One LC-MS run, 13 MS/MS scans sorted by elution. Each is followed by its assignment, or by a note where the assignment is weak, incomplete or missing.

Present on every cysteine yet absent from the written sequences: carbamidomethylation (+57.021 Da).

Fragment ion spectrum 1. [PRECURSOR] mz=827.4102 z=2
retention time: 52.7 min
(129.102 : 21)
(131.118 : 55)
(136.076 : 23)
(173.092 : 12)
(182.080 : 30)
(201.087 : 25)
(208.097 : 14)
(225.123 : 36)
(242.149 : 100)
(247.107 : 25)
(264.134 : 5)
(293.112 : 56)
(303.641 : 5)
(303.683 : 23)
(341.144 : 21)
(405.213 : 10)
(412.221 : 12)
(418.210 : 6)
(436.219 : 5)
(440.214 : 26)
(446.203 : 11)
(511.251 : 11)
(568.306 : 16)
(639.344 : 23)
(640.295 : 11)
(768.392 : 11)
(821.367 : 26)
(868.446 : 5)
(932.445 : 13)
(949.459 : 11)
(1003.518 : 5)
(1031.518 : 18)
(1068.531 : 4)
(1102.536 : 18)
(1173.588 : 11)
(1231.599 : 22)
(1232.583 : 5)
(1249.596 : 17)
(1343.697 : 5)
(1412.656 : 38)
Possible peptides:
#1 IQYGGSVKPENVAEY | firm
Calculated mass: 1652.8046 Da; Backbone bonds with an ion: 7 of 14; From protein: Triosephosphate isomerase (tpiA, P72484)
Fragment matches:
(129.102 : 21) [n/a]
(131.118 : 55) [n/a]
(136.076 : 23) [immonium Y]
(173.092 : 12) [internal-AE-CO]
(182.080 : 30) [y1]
(201.087 : 25) [internal-AE]
(208.097 : 14) [n/a]
(225.123 : 36) [b2-NH3]
(242.149 : 100) [b2]
(247.107 : 25) [n/a]
(264.134 : 5) [n/a]
(293.112 : 56) [y2-H2O]
(303.641 : 5) [n/a]
(303.683 : 23) [n/a]
(341.144 : 21) [internal-PEN]
(405.213 : 10) [b3]
(412.221 : 12) [n/a]
(418.210 : 6) [n/a]
(436.219 : 5) [n/a]
(440.214 : 26) [internal-PENV]
(446.203 : 11) [n/a]
(511.251 : 11) [internal-PENVA]
(568.306 : 16) [n/a]
(639.344 : 23) [n/a]
(640.295 : 11) [internal-PENVAE]
(768.392 : 11) [n/a]
(821.367 : 26) [y7]
(868.446 : 5) [n/a]
(932.445 : 13) [y8-NH3]
(949.459 : 11) [y8]
(1003.518 : 5) [n/a]
(1031.518 : 18) [y9-NH3]
(1068.531 : 4) [n/a]
(1102.536 : 18) [n/a]
(1173.588 : 11) [b11]
(1231.599 : 22) [y12-H2O]
(1232.583 : 5) [y12-NH3]
(1249.596 : 17) [y12]
(1343.697 : 5) [b13]
(1412.656 : 38) [y13]

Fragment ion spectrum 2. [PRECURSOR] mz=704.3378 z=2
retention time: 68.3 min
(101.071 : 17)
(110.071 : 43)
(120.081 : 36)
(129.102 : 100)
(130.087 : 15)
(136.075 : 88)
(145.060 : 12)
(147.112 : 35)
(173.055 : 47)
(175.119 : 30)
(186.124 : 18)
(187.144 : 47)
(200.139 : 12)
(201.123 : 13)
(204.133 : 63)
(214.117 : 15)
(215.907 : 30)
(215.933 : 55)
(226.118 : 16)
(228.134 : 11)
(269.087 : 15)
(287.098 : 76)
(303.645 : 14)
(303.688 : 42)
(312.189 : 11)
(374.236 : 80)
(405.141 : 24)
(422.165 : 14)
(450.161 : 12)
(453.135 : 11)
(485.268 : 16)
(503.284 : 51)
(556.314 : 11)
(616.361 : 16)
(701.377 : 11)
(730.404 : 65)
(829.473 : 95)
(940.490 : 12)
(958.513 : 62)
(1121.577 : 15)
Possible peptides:
#1 N[+0.9840]GNYEVNIEGLGK | good
Calculated mass: 1406.6678 Da; Backbone bonds with an ion: 10 of 12
Fragment matches:
(101.071 : 17) [n/a]
(110.071 : 43) [n/a]
(120.081 : 36) [n/a]
(129.102 : 100) [y1-H2O]
(130.087 : 15) [y1-NH3]
(136.075 : 88) [immonium Y]
(145.060 : 12) [a2]
(147.112 : 35) [y1]
(173.055 : 47) [b2]
(175.119 : 30) [n/a]
(186.124 : 18) [y2-H2O]
(187.144 : 47) [n/a]
(200.139 : 12) [internal-NI-CO]
(201.123 : 13) [n/a]
(204.133 : 63) [y2]
(214.117 : 15) [internal-VN]
(215.907 : 30) [n/a]
(215.933 : 55) [n/a]
(226.118 : 16) [n/a]
(228.134 : 11) [internal-NI]
(269.087 : 15) [b3-H2O]
(287.098 : 76) [b3]
(303.645 : 14) [n/a]
(303.688 : 42) [n/a]
(312.189 : 11) [n/a]
(374.236 : 80) [y4]
(405.141 : 24) [n/a]
(422.165 : 14) [a4]
(450.161 : 12) [b4]
(453.135 : 11) [n/a]
(485.268 : 16) [y5-H2O]
(503.284 : 51) [y5]
(556.314 : 11) [n/a]
(616.361 : 16) [y6]
(701.377 : 11) [n/a]
(730.404 : 65) [y7]
(829.473 : 95) [y8]
(940.490 : 12) [n/a]
(958.513 : 62) [y9]
(1121.577 : 15) [y10]

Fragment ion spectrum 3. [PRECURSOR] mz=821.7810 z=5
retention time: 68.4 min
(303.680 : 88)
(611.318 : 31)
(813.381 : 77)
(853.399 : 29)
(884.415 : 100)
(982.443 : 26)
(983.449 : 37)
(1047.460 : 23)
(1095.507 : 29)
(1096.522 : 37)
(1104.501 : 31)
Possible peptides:
#1 TGTLTQNEM[+15.9949]TVNHVWTLNHEYEVTGQGYASDGHLER with an M+1 precursor | tentative
#2 TGTLTQNEM[+15.9949]TVN[+0.9840]HVWTLNHEYEVTGQGYASDGHLER | speculative
#3 TGTLTQN[+0.9840]EM[+15.9949]TVNHVWTLNHEYEVTGQGYASDGHLER | speculative
#4 TGTLTQNEM[+15.9949]TVNHVWTLN[+0.9840]HEYEVTGQGYASDGHLER | speculative
Fragment matches, assuming the first:
(303.680 : 88) [n/a]
(611.318 : 31) [y5]
(813.381 : 77) [y7]
(853.399 : 29) [n/a]
(884.415 : 100) [y8]
(982.443 : 26) [n/a]
(983.449 : 37) [n/a]
(1047.460 : 23) [n/a]
(1095.507 : 29) [n/a]
(1096.522 : 37) [n/a]
(1104.501 : 31) [y10]

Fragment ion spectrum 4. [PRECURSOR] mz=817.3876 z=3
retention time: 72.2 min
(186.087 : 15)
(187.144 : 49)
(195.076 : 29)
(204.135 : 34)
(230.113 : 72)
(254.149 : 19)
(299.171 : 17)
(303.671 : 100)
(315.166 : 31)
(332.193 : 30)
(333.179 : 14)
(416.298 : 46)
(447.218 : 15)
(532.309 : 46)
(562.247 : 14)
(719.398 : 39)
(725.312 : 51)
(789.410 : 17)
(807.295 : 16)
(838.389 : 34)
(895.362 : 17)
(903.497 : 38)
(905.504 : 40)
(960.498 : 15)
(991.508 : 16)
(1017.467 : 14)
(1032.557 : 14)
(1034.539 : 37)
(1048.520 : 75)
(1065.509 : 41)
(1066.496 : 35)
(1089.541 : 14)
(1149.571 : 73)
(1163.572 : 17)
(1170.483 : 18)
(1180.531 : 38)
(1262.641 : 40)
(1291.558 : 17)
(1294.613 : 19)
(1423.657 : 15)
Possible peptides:
#1 QGISSEM[+15.9949]YFQLTGTTEEDLRK with an M+1 precursor | good
Calculated mass: 2448.1479 Da; Backbone bonds with an ion: 8 of 20; From protein: Trigger factor (tig, Q8CWZ6)
Fragment matches:
(186.087 : 15) [b2]
(187.144 : 49) [n/a]
(195.076 : 29) [n/a]
(204.135 : 34) [n/a]
(230.113 : 72) [n/a]
(254.149 : 19) [n/a]
(299.171 : 17) [b3]
(303.671 : 100) [n/a]
(315.166 : 31) [n/a]
(332.193 : 30) [n/a]
(333.179 : 14) [n/a]
(416.298 : 46) [y3]
(447.218 : 15) [n/a]
(532.309 : 46) [n/a]
(562.247 : 14) [n/a]
(719.398 : 39) [n/a]
(725.312 : 51) [n/a]
(789.410 : 17) [y6]
(807.295 : 16) [n/a]
(838.389 : 34) [n/a]
(895.362 : 17) [n/a]
(903.497 : 38) [n/a]
(905.504 : 40) [n/a]
(960.498 : 15) [n/a]
(991.508 : 16) [y8]
(1017.467 : 14) [n/a]
(1032.557 : 14) [n/a]
(1034.539 : 37) [n/a]
(1048.520 : 75) [y9]
(1065.509 : 41) [n/a]
(1066.496 : 35) [n/a]
(1089.541 : 14) [n/a]
(1149.571 : 73) [y10]
(1163.572 : 17) [n/a]
(1170.483 : 18) [b10-NH3]
(1180.531 : 38) [n/a]
(1262.641 : 40) [y11]
(1291.558 : 17) [n/a]
(1294.613 : 19) [n/a]
(1423.657 : 15) [n/a]

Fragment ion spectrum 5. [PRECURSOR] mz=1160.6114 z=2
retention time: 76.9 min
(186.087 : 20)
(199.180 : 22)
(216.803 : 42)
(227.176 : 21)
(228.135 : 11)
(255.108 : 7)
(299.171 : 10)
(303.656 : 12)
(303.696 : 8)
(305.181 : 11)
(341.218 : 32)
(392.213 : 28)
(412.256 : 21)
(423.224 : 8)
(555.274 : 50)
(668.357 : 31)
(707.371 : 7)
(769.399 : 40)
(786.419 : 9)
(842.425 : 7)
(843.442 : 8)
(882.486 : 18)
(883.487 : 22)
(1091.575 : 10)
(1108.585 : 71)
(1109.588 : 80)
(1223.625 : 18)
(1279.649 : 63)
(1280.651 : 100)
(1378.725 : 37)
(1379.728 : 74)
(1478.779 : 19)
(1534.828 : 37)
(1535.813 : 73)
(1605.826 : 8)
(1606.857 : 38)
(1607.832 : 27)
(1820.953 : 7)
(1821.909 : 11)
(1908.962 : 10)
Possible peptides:
#1 IINASSQAGVVGNPELTLYSGTK with an M+1 precursor | fair
#2 IINASSQ[+0.9840]AGVVGNPELTLYSGTK | speculative
From protein: diacetyl reductase [(S)-acetoin forming] (IGS65_001740, A0AAX1K4C2)
Fragment matches, assuming the first:
(186.087 : 20) [internal-NA]
(199.180 : 22) [a2]
(216.803 : 42) [n/a]
(227.176 : 21) [b2]
(228.135 : 11) [internal-IN]
(255.108 : 7) [n/a]
(299.171 : 10) [internal-INA]
(303.656 : 12) [n/a]
(303.696 : 8) [n/a]
(305.181 : 11) [y3]
(341.218 : 32) [b3]
(392.213 : 28) [y4]
(412.256 : 21) [b4]
(423.224 : 8) [n/a]
(555.274 : 50) [y5]
(668.357 : 31) [y6]
(707.371 : 7) [n/a]
(769.399 : 40) [y7]
(786.419 : 9) [n/a]
(842.425 : 7) [b9]
(843.442 : 8) [n/a]
(882.486 : 18) [y8]
(883.487 : 22) [y8 isotope]
(1091.575 : 10) [y10-NH3]
(1108.585 : 71) [y10]
(1109.588 : 80) [y10 isotope]
(1223.625 : 18) [n/a]
(1279.649 : 63) [y12]
(1280.651 : 100) [y12 isotope]
(1378.725 : 37) [y13]
(1379.728 : 74) [y13 isotope]
(1478.779 : 19) [n/a]
(1534.828 : 37) [y15]
(1535.813 : 73) [n/a]
(1605.826 : 8) [y16]
(1606.857 : 38) [n/a]
(1607.832 : 27) [n/a]
(1820.953 : 7) [y18]
(1821.909 : 11) [n/a]
(1908.962 : 10) [n/a]

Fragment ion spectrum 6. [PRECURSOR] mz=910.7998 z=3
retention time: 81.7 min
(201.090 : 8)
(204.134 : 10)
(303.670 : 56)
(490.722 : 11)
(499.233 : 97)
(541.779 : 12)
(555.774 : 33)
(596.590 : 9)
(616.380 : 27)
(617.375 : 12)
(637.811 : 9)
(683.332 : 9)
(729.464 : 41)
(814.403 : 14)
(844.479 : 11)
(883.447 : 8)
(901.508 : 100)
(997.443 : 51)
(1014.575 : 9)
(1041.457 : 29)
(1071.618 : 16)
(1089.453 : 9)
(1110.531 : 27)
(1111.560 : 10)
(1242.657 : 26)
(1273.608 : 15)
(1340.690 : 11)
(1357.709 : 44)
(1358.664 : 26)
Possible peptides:
#1 RAGHFNAQDIYVDGNGIGDIGTAVLR with an M+1 precursor | good
Calculated mass: 2728.3681 Da; Backbone bonds with an ion: 12 of 25; From protein: Ribonuclease J (rnj, A0AAX1K145)
Fragment matches:
(201.090 : 8) [n/a]
(204.134 : 10) [n/a]
(303.670 : 56) [n/a]
(490.722 : 11) [b9-NH3²⁺]
(499.233 : 97) [b9²⁺]
(541.779 : 12) [n/a]
(555.774 : 33) [b10²⁺]
(596.590 : 9) [n/a]
(616.380 : 27) [y6]
(617.375 : 12) [n/a]
(637.811 : 9) [n/a]
(683.332 : 9) [b6]
(729.464 : 41) [y7]
(814.403 : 14) [n/a]
(844.479 : 11) [y8]
(883.447 : 8) [n/a]
(901.508 : 100) [y9]
(997.443 : 51) [b9]
(1014.575 : 9) [y10]
(1041.457 : 29) [n/a]
(1071.618 : 16) [y11]
(1089.453 : 9) [n/a]
(1110.531 : 27) [b10]
(1111.560 : 10) [n/a]
(1242.657 : 26) [y13]
(1273.608 : 15) [b11]
(1340.690 : 11) [y14-NH3]
(1357.709 : 44) [y14]
(1358.664 : 26) [n/a]

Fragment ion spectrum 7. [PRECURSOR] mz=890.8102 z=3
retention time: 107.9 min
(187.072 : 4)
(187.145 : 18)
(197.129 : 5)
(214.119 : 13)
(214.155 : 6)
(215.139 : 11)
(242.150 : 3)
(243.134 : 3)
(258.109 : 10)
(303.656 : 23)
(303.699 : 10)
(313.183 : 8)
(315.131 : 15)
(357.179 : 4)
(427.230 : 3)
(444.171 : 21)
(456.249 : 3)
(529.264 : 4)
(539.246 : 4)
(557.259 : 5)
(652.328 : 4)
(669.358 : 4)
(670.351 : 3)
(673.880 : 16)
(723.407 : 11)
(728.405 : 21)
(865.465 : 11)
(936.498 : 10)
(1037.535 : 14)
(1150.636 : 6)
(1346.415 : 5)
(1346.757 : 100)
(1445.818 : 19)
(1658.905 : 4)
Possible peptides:
#1 N[+0.9840]AQEILENVNVVPVLTAHPTQVQR | firm
Calculated mass: 2669.4137 Da; Backbone bonds with an ion: 13 of 23; From protein: Phosphoenolpyruvate carboxylase (ppc, Q8DV10)
Fragment matches:
(187.072 : 4) [b2]
(187.145 : 18) [internal-LT-CO]
(197.129 : 5) [internal-VP]
(214.119 : 13) [internal-NV]
(214.155 : 6) [n/a]
(215.139 : 11) [internal-LT]
(242.150 : 3) [n/a]
(243.134 : 3) [internal-EI]
(258.109 : 10) [internal-QE]
(303.656 : 23) [n/a]
(303.699 : 10) [n/a]
(313.183 : 8) [n/a]
(315.131 : 15) [b3]
(357.179 : 4) [internal-LEN]
(427.230 : 3) [internal-NVNV]
(444.171 : 21) [b4]
(456.249 : 3) [internal-LENV]
(529.264 : 4) [a5]
(539.246 : 4) [b5-H2O]
(557.259 : 5) [b5]
(652.328 : 4) [b6-H2O]
(669.358 : 4) [n/a]
(670.351 : 3) [b6]
(673.880 : 16) [y12²⁺]
(723.407 : 11) [y13²⁺]
(728.405 : 21) [y6]
(865.465 : 11) [y7]
(936.498 : 10) [y8]
(1037.535 : 14) [y9]
(1150.636 : 6) [y10]
(1346.415 : 5) [n/a]
(1346.757 : 100) [y12]
(1445.818 : 19) [y13]
(1658.905 : 4) [y15]

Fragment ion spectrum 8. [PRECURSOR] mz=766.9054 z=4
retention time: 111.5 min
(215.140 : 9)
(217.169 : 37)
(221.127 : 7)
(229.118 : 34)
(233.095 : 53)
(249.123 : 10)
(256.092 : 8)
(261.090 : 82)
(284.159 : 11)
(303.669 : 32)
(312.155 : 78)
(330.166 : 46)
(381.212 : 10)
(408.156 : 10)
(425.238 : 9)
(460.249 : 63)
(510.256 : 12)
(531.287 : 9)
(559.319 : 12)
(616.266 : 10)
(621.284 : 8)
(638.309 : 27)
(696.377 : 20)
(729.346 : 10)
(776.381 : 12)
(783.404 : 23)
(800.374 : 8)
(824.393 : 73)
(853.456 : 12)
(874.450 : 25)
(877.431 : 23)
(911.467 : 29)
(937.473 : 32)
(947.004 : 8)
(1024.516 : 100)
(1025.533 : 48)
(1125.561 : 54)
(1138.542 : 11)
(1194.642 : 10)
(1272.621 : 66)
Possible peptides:
#1 DLTIPEEM[+15.9949]LLAAKEEGIAVLQSHVPTSR with an M+1 precursor | good
Calculated mass: 3062.5958 Da; Backbone bonds with an ion: 10 of 27; From protein: HPr kinase/phosphorylase (hprK, Q9ZA56)
Fragment matches:
(215.140 : 9) [n/a]
(217.169 : 37) [n/a]
(221.127 : 7) [n/a]
(229.118 : 34) [b2]
(233.095 : 53) [n/a]
(249.123 : 10) [n/a]
(256.092 : 8) [n/a]
(261.090 : 82) [n/a]
(284.159 : 11) [n/a]
(303.669 : 32) [n/a]
(312.155 : 78) [b3-H2O]
(330.166 : 46) [b3]
(381.212 : 10) [n/a]
(408.156 : 10) [n/a]
(425.238 : 9) [b4-H2O]
(460.249 : 63) [y4]
(510.256 : 12) [n/a]
(531.287 : 9) [n/a]
(559.319 : 12) [y5]
(616.266 : 10) [internal-PEEM[+15.9949]L]
(621.284 : 8) [n/a]
(638.309 : 27) [n/a]
(696.377 : 20) [y6]
(729.346 : 10) [internal-PEEM[+15.9949]LL]
(776.381 : 12) [n/a]
(783.404 : 23) [y7]
(800.374 : 8) [n/a]
(824.393 : 73) [n/a]
(853.456 : 12) [n/a]
(874.450 : 25) [y24³⁺]
(877.431 : 23) [n/a]
(911.467 : 29) [y8]
(937.473 : 32) [n/a]
(947.004 : 8) [y18²⁺]
(1024.516 : 100) [n/a]
(1025.533 : 48) [n/a]
(1125.561 : 54) [n/a]
(1138.542 : 11) [n/a]
(1194.642 : 10) [y11]
(1272.621 : 66) [n/a]

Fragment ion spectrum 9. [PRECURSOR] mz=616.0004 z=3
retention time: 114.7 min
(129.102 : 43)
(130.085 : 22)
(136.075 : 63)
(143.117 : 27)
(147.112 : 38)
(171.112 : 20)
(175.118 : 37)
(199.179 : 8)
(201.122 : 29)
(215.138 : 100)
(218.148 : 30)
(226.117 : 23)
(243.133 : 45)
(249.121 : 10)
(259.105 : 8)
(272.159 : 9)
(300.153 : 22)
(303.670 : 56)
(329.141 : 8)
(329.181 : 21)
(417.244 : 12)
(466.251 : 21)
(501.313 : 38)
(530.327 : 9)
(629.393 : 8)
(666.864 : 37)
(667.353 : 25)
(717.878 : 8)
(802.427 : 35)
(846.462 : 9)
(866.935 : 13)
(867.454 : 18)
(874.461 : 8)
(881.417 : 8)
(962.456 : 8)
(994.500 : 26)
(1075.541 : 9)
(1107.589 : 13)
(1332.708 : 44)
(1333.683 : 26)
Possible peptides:
#1 IEGITPQILEEALAQAK, carrying a sodium ion in place of a proton (+21.982 Da) at an undetermined site | good
From protein: Polyribonucleotide nucleotidyltransferase (pnp, Q8DWB2)
Fragment matches:
(129.102 : 43) [y1-H2O]
(130.085 : 22) [y1-NH3]
(136.075 : 63) [n/a]
(143.117 : 27) [internal-GI-CO]
(147.112 : 38) [y1]
(171.112 : 20) [internal-GI]
(175.118 : 37) [n/a]
(199.179 : 8) [n/a]
(201.122 : 29) [y2-NH3]
(215.138 : 100) [a2]
(218.148 : 30) [y2]
(226.117 : 23) [internal-PQ]
(243.133 : 45) [b2]
(249.121 : 10) [n/a]
(259.105 : 8) [n/a]
(272.159 : 9) [a3]
(300.153 : 22) [b3]
(303.670 : 56) [n/a]
(329.141 : 8) [n/a]
(329.181 : 21) [y3-NH3]
(417.244 : 12) [y4]
(466.251 : 21) [n/a]
(501.313 : 38) [n/a]
(530.327 : 9) [y5]
(629.393 : 8) [n/a]
(666.864 : 37) [y12²⁺]
(667.353 : 25) [n/a]
(717.878 : 8) [n/a]
(802.427 : 35) [y15²⁺]
(846.462 : 9) [n/a]
(866.935 : 13) [y16²⁺]
(867.454 : 18) [n/a]
(874.461 : 8) [n/a]
(881.417 : 8) [y8]
(962.456 : 8) [n/a]
(994.500 : 26) [y9]
(1075.541 : 9) [n/a]
(1107.589 : 13) [y10]
(1332.708 : 44) [y12]
(1333.683 : 26) [n/a]

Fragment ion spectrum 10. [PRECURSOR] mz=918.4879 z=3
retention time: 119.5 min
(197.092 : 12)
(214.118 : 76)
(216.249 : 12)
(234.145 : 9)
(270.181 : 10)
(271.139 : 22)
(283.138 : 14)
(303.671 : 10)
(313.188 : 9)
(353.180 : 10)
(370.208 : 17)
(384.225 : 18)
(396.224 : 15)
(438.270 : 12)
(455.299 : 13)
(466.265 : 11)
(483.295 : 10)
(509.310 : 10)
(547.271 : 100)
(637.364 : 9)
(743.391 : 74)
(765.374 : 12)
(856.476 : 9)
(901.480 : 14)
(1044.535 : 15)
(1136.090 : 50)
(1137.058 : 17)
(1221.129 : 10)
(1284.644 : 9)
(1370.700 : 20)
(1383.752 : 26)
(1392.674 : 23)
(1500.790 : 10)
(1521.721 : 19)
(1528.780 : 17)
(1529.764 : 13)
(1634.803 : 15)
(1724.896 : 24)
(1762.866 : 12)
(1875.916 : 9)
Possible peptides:
#1 VNVGLPANLLQIEPTQGMIPVPSESK + a sodium ion in place of a proton (+21.982 Da) (site open) | good
From protein: Cell division protein FtsA (ftsA, A0AAX1JZP4)
Fragment matches:
(197.092 : 12) [b2-NH3]
(214.118 : 76) [b2]
(216.249 : 12) [n/a]
(234.145 : 9) [y2]
(270.181 : 10) [internal-VGL]
(271.139 : 22) [internal-NVG]
(283.138 : 14) [internal-PAN]
(303.671 : 10) [n/a]
(313.188 : 9) [b3]
(353.180 : 10) [b4-NH3]
(370.208 : 17) [b4]
(384.225 : 18) [internal-NVGL]
(396.224 : 15) [internal-LPAN]
(438.270 : 12) [n/a]
(455.299 : 13) [a5]
(466.265 : 11) [b5-NH3]
(483.295 : 10) [b5]
(509.310 : 10) [internal-PANLL]
(547.271 : 100) [y5]
(637.364 : 9) [internal-PANLLQ]
(743.391 : 74) [y7]
(765.374 : 12) [n/a]
(856.476 : 9) [y8]
(901.480 : 14) [n/a]
(1044.535 : 15) [y10]
(1136.090 : 50) [y21²⁺]
(1137.058 : 17) [n/a]
(1221.129 : 10) [y23²⁺]
(1284.644 : 9) [n/a]
(1370.700 : 20) [y13]
(1383.752 : 26) [b13]
(1392.674 : 23) [n/a]
(1500.790 : 10) [n/a]
(1521.721 : 19) [y14]
(1528.780 : 17) [n/a]
(1529.764 : 13) [n/a]
(1634.803 : 15) [y15]
(1724.896 : 24) [n/a]
(1762.866 : 12) [y16]
(1875.916 : 9) [n/a]

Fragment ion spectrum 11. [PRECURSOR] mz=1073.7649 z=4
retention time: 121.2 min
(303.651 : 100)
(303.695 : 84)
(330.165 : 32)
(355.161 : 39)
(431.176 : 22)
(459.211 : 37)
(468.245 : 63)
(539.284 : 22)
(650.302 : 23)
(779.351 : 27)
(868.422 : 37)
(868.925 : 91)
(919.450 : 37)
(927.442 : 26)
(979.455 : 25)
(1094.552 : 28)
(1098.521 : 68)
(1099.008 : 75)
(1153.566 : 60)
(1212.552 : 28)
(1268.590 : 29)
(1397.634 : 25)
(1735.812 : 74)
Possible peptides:
#1 SIEEPQ[+0.9840]ELAIDSLDVTQNITEETPQIEDFKVESEEASK | speculative
#2 SIEEPQELAIDSLDVTQNITEETPQ[+0.9840]IEDFKVESEEASK | speculative
#3 SIEEPQELAIDSLDVTQNITEETPQIEDFKVESEEASK with an M+1 precursor | speculative
#4 SIEEPQELAIDSLDVTQN[+0.9840]ITEETPQIEDFKVESEEASK | speculative
Fragment matches, assuming the first:
(303.651 : 100) [n/a]
(303.695 : 84) [n/a]
(330.165 : 32) [b3]
(355.161 : 39) [n/a]
(431.176 : 22) [internal-DSLD]
(459.211 : 37) [b4]
(468.245 : 63) [internal-PQIE]
(539.284 : 22) [n/a]
(650.302 : 23) [y6]
(779.351 : 27) [y7]
(868.422 : 37) [y15²⁺]
(868.925 : 91) [n/a]
(919.450 : 37) [n/a]
(927.442 : 26) [b8]
(979.455 : 25) [n/a]
(1094.552 : 28) [n/a]
(1098.521 : 68) [y19²⁺]
(1099.008 : 75) [n/a]
(1153.566 : 60) [y10]
(1212.552 : 28) [n/a]
(1268.590 : 29) [y11]
(1397.634 : 25) [y12]
(1735.812 : 74) [y15]

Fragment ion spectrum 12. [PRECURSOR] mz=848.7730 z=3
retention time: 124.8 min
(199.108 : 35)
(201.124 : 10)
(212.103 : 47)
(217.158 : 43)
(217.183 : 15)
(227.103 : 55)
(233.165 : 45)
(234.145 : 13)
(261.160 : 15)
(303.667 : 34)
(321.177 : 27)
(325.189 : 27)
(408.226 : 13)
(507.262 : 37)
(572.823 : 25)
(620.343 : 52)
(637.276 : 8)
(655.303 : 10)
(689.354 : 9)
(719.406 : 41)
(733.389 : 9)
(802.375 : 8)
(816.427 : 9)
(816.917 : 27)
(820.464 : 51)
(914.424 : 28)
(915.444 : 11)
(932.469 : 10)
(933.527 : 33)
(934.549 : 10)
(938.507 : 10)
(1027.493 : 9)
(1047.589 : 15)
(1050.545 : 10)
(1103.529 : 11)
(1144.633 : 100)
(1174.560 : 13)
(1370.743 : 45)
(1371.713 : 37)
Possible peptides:
#1 FLN[+0.9840]TLDNIGNAPEPNLTVLWSSK | tentative
#2 FLNTLDN[+0.9840]IGNAPEPNLTVLWSSK | speculative
#3 FLNTLDNIGN[+0.9840]APEPNLTVLWSSK | speculative
From protein: Formate acetyltransferase (pfl, Q59934)
Fragment matches, assuming the first:
(199.108 : 35) [internal-PE-CO]
(201.124 : 10) [internal-TV]
(212.103 : 47) [internal-PN]
(217.158 : 43) [n/a]
(217.183 : 15) [n/a]
(227.103 : 55) [internal-PE]
(233.165 : 45) [a2]
(234.145 : 13) [y2]
(261.160 : 15) [b2]
(303.667 : 34) [n/a]
(321.177 : 27) [y3]
(325.189 : 27) [internal-PNL]
(408.226 : 13) [n/a]
(507.262 : 37) [y4]
(572.823 : 25) [y10²⁺]
(620.343 : 52) [y5]
(637.276 : 8) [n/a]
(655.303 : 10) [n/a]
(689.354 : 9) [n/a]
(719.406 : 41) [y6]
(733.389 : 9) [n/a]
(802.375 : 8) [b7-NH3]
(816.427 : 9) [n/a]
(816.917 : 27) [n/a]
(820.464 : 51) [y7]
(914.424 : 28) [n/a]
(915.444 : 11) [b8-NH3]
(932.469 : 10) [b8]
(933.527 : 33) [y8]
(934.549 : 10) [n/a]
(938.507 : 10) [n/a]
(1027.493 : 9) [n/a]
(1047.589 : 15) [y9]
(1050.545 : 10) [n/a]
(1103.529 : 11) [b10]
(1144.633 : 100) [y10]
(1174.560 : 13) [b11]
(1370.743 : 45) [y12]
(1371.713 : 37) [n/a]

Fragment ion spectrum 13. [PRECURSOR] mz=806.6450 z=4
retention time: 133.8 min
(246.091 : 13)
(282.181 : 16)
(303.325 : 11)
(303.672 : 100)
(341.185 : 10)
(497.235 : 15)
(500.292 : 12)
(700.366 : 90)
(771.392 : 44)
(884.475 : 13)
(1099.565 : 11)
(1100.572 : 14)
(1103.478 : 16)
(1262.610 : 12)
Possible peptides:
#1 NMPGSVIAM[+15.9949]AN[+0.9840]MDIPAIFAYGGTIAPGNLDGK | speculative
#2 NMPGSVIAM[+15.9949]ANMDIPAIFAYGGTIAPGNLDGK with an M+1 precursor | speculative
#3 NMPGSVIAMANM[+15.9949]DIPAIFAYGGTIAPGNLDGK with an M+1 precursor | speculative
Fragment matches, assuming the first:
(246.091 : 13) [b2]
(282.181 : 16) [internal-IPA]
(303.325 : 11) [n/a]
(303.672 : 100) [n/a]
(341.185 : 10) [n/a]
(497.235 : 15) [internal-PGNLD]
(500.292 : 12) [n/a]
(700.366 : 90) [n/a]
(771.392 : 44) [y8]
(884.475 : 13) [y9]
(1099.565 : 11) [y12]
(1100.572 : 14) [y12 isotope]
(1103.478 : 16) [b11]
(1262.610 : 12) [n/a]

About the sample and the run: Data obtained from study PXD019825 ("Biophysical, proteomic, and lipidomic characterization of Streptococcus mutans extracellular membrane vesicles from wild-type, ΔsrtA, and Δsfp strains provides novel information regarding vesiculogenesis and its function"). Source species: Streptococcus mutans serotype C. Conditions of this sample: material: cytoplasmic membrane; medium: Terleckyj defined medium; genotype: wild type. Peptides were produced with trypsin as the protease. Instrument used: Q Exactive HF.